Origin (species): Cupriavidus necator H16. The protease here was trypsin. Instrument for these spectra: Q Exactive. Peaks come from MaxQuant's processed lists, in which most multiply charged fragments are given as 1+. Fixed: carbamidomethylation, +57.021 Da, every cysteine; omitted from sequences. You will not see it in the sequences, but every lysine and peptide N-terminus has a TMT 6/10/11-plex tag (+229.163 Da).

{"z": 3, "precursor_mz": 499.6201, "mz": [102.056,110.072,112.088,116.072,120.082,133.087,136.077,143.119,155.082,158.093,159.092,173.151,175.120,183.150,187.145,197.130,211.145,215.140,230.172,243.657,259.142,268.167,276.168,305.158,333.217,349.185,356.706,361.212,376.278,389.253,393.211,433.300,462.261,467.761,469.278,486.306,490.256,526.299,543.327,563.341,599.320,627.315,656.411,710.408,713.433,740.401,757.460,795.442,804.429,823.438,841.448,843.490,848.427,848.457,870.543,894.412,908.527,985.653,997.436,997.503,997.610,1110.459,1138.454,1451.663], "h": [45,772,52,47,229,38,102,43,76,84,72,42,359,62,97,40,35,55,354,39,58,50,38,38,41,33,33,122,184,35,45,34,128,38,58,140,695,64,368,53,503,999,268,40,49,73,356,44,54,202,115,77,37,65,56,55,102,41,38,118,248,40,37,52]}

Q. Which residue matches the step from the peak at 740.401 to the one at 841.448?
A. Here the gap is 101.047, a match for threonine (T) with its residue mass of 101.048.

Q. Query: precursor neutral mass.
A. The m/z less the proton mass (1.00728), all multiplied by 3, is 1495.838 Da.

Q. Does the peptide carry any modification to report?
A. None to report.

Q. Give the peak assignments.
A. imm(E) at 102.056 | imm(H) at 110.072 | imm(R-NH3) at 112.088 | int(GP) at 155.082 | y1-NH3 at 158.093 | y1 at 175.120 | int(PL-CO) at 183.150 | int(LT-CO) at 187.145 | int(LT-H2O) at 197.130 | int(PL) at 211.145 | int(LT) at 215.140 | cleaved tag at 230.172 | y4++ at 243.657 | y2-NH3 at 259.142 | int(LGP) at 268.167 | y2 at 276.168 | b3-H2O++ at 305.158 | a1 at 333.217 | b1 at 361.212 | y3 at 389.253 | a2 at 462.261 | y4-NH3 at 469.278 | y4 at 486.306 | b2 at 490.256 | y5-NH3 at 526.299 | y5 at 543.327 | a3 at 599.320 | b3 at 627.315 | y6 at 656.411 | b4 at 740.401 | y7 at 757.460 | b5-H2O at 823.438 | b5 at 841.448 | y8 at 870.543

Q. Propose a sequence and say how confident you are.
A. MEHLTLGPLTR (0.99)